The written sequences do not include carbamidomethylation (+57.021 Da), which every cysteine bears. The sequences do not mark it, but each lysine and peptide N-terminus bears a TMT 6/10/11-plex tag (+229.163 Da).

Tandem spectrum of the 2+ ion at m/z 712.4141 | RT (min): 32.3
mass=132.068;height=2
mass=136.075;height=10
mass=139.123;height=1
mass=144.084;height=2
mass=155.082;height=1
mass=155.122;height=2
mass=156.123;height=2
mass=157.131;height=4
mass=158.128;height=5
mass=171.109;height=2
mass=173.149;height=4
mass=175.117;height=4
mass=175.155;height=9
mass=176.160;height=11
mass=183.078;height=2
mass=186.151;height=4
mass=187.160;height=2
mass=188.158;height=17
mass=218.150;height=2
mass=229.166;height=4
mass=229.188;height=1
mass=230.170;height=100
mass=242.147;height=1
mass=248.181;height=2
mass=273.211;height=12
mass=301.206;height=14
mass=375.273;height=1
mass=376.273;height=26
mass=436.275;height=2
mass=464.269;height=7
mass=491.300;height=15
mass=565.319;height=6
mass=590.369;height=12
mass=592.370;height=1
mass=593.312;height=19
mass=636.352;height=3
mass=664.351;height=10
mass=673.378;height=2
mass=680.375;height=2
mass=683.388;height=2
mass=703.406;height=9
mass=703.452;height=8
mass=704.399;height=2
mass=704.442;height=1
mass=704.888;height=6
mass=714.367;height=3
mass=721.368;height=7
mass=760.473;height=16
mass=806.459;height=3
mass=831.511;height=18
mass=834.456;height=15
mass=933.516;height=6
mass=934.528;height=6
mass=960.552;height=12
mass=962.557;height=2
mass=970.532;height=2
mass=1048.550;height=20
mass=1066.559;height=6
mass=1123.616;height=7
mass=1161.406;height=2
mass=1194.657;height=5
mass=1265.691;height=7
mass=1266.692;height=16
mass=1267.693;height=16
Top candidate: AYEAGLVDK
Probability correct: 99%
Calculated mass: 1422.8124 Da
Error: +0.9 ppm
Intensity explained: 69%
Bond coverage: 8 of 8
Precursor neutral mass: 1422.814 Da
Stretches of unproven order: none
Identified fragments:
imm Y 136.075
intact tag 230.170
int(AGL) 242.147
a1 273.211
b1 301.206
y1 376.273
a2 436.275
b2 464.269
y2 491.300
a3 565.319
y3 590.369
b3 593.312
a4 636.352
b4 664.351
prec-H2O²⁺ 703.406
y4 703.452
b5 721.368
y5 760.473
a6 806.459
y6 831.511
b6 834.456
b7 933.516
b7 13C 934.528
y7 960.552
b8 1048.550
y8 1123.616

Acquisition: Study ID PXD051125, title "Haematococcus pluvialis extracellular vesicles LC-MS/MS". Sample conditions: organism: Haematococcus pluvialis; material: extracellular vesicles from culture medium; treatment: high light (350 µmol/m2/s) and sodium acetate (45 mM) stress; extract: exosome protein extraction kit, tryptic peptides; method: TMT labelling, HPLC fractionation, LC-MS/MS. Digest: trypsin.